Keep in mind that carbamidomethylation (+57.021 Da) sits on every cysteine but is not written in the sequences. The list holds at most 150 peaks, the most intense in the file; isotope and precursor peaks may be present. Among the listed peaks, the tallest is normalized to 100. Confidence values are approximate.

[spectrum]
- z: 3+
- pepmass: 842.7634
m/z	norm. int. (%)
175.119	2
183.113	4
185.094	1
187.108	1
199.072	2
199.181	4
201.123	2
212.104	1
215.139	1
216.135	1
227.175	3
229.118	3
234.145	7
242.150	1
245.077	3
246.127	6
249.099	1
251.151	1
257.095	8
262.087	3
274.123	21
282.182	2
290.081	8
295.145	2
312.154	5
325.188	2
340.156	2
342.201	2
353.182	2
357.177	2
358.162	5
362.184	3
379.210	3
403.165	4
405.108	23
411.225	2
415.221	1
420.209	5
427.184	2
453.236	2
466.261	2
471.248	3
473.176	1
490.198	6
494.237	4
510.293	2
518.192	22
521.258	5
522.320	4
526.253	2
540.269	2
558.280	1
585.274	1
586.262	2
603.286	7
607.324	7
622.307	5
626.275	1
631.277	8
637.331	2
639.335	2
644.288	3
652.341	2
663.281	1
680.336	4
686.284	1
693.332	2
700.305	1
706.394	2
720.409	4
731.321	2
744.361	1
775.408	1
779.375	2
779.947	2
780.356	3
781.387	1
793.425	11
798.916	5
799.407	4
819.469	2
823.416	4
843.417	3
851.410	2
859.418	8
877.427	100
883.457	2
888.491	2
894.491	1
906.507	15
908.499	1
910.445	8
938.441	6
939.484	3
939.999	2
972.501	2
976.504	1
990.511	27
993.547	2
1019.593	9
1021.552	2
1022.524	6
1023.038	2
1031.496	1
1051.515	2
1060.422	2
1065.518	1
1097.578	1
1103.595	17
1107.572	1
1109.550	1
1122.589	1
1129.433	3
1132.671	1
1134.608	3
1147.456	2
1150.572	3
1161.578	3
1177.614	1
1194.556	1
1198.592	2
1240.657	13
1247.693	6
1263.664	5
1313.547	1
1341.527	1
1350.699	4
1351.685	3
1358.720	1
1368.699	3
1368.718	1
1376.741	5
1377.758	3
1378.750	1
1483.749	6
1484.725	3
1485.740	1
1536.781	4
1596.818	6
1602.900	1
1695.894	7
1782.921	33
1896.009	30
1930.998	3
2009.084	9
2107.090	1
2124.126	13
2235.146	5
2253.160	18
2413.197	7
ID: ICEDILSVLDQHLIPSATTGESK
Confidence: 99%
Modifications: only the fixed ones; Error: +0.0 ppm; Bonds covered: 18 of 22; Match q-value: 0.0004; Protein match: 14-3-3 domain-containing protein (SMACR_00625, A0A8S8ZRF9); Position in protein: 95-117; Taxon: Sordaria macrospora; Precursor neutral mass: 2525.268 Da
Peaks accounted for: y9 = 877.43 | y17 = 1782.92 | y18 = 1896.01 | y10 = 990.51 | internal-CED = 405.11 | b4 = 518.19 | b2 = 274.12 | y21 = 2253.16 | y11 = 1103.60 | y12 = 1240.66 | y20 = 2124.13 | y19 = 2009.08 | y9-H2O = 859.42 | internal-CE = 290.08 | b5 = 631.28 | y2 = 234.15 | y22 = 2413.20 | a5 = 603.29 | y16 = 1695.89 | y14 = 1483.75 | a2 = 246.13 | y15 = 1596.82 | a4 = 490.20 | y6 = 622.31 | internal-EDI = 358.16 | y15 2+ = 798.92 | y4 = 420.21 | y21-H2O = 2235.15 | y5 = 521.26 | b13 = 1536.78 | internal-LDQH = 494.24 | y13-H2O = 1350.70 | internal-LS-H2O = 183.11 | internal-IL-CO = 199.18 | b3 = 403.17 | internal-CE-CO = 262.09 | y13-NH3 = 1351.69 | internal-IL = 227.18 | internal-EDIL = 471.25 | internal-DI = 229.12 | internal-ED = 245.08 | internal-QHL = 379.21 | y10-H2O = 972.50 | internal-LS = 201.12 | y22-NH3 2+ = 1198.59 | internal-DIL = 342.20 | internal-LDQ = 357.18 | y18-NH3 2+ = 940.00 | y17-NH3 2+ = 883.46 | internal-HL = 251.15 | y2-H2O = 216.14 | internal-SV = 187.11 | internal-SVLD = 415.22 | b19 = 2107.09 | y13 = 1368.72 | internal-PS = 185.09 | b6 = 744.36

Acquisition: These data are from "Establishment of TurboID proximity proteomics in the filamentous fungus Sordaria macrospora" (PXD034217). Sample origin: Sordaria macrospora. Digestion of the proteins employed trypsin. Instrument of acquisition: Q Exactive HF. Processing: isotope clusters collapsed and converted to charge 1; other peaks left as measured.